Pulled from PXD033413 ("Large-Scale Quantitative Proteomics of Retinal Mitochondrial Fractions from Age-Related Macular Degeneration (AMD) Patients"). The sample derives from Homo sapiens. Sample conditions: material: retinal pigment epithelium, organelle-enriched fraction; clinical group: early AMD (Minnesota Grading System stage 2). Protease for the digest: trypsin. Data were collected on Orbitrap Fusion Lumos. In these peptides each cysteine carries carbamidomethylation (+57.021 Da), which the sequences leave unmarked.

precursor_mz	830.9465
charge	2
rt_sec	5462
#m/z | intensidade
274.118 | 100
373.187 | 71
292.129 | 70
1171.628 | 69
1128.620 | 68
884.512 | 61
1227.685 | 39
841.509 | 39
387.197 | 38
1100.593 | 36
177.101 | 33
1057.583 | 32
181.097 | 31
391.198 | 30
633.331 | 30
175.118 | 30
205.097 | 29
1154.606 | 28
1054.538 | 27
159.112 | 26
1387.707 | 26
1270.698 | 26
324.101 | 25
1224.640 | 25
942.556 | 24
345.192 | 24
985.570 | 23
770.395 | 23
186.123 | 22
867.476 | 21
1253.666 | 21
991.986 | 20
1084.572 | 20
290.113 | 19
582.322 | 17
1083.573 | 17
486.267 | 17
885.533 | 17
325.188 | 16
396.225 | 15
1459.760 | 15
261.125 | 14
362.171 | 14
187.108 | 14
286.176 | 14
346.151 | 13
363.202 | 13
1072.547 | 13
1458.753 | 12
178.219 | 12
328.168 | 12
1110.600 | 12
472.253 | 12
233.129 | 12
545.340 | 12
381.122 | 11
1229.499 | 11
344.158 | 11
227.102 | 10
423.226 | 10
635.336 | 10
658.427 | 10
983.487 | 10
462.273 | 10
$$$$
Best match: unknown
Neutral mass: 1659.878 Da